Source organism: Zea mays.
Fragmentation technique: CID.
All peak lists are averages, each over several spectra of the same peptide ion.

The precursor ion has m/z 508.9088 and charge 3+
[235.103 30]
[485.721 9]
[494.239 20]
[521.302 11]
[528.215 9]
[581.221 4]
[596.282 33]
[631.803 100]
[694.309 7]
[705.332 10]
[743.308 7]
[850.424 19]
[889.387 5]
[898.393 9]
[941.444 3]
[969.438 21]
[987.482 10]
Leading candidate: DFAGFHDVDNLFK
Estimated confidence: secure, 99%
Chemical formula: C71H97N17O21 | Theoretical neutral mass: 1523.7045 Da | Matched intensity: 87% | Cleavages seen: 7 of 12
What each peak is: {"235.103": "a2", "485.721": "y8-NH3^2+", "494.239": "y8^2+", "521.302": "y4", "596.282": "y10^2+", "631.803": "y11^2+", "705.332": "y12^2+", "850.424": "y7", "889.387": "b8", "969.438": "y8-H2O", "987.482": "y8"}